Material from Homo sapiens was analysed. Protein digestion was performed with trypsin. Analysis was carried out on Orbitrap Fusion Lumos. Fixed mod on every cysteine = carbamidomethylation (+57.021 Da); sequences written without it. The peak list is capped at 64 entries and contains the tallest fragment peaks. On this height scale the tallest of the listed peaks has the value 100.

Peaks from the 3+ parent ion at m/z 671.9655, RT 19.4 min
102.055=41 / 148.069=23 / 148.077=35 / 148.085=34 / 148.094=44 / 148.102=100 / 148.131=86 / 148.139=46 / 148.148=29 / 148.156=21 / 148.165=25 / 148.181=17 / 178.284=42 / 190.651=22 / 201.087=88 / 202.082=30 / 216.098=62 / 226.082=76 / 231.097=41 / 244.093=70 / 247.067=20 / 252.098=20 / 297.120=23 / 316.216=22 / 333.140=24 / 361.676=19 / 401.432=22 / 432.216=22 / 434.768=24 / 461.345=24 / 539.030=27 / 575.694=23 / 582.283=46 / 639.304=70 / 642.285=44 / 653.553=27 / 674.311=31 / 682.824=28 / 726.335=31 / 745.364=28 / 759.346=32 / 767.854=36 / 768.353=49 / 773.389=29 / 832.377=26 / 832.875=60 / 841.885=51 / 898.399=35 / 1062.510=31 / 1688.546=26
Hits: {"M(ox)TRKPDSMVTNSSTENEA": "80%", "MTRKPDSM(ox)VTNSSTENEA": "10%"}
Protein match: Cytoplasmic dynein 1 light intermediate chain 2 (DYNC1LI2, O43237)
Location: 475-492
Observed mass: 2012.875 Da
Labelled peaks (top candidate): {"333.140": "y3", "745.364": "b6", "1062.510": "b9", "582.283": "b10^2", "639.304": "b11^2", "682.824": "b12^2", "726.335": "b13^2", "898.399": "b16^2", "201.087": "y2-18", "674.311": "b12-17^2", "767.854": "b14-18^2", "768.353": "b14-17^2", "832.377": "b15-18^2", "832.875": "b15-17^2", "102.055": "immonium E"}